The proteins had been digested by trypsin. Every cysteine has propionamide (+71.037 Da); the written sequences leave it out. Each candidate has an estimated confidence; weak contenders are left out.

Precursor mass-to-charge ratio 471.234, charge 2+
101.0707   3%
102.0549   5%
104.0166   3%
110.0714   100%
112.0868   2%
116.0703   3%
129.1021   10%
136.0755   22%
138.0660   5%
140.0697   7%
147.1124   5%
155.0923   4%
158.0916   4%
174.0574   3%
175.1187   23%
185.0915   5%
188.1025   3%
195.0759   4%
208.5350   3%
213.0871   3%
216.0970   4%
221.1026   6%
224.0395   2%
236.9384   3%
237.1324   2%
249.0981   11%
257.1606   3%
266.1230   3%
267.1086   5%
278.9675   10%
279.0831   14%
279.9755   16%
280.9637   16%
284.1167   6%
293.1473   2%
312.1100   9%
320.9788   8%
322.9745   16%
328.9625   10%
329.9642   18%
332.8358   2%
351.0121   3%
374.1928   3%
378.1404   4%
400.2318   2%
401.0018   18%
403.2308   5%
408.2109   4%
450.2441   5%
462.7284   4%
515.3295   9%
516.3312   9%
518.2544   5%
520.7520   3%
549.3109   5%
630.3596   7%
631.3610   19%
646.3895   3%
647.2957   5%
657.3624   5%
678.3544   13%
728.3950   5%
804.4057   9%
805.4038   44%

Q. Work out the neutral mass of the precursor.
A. 940.453 Da, where the mass equals 2 times (m/z − 1.00728).

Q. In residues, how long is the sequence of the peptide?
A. Number of residues: 7.

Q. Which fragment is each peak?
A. 110.0714 = Imm-H, 175.1187 = y1, 312.1100 = b2, 515.3295 = y4, 804.4057 = y6, 630.3596 = y5, 284.1167 = a2, 462.7284 = p-NH3++, 158.0916 = y1-NH3, 101.0707 = Imm-Q, 257.1606 = y2-NH3, 112.0868 = Imm-R-NH3

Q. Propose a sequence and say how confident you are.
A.
  HCDLQVR	secure, 98%

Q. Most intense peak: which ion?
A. mz=110.0714; ion=Imm-H; description=the immonium ion of histidine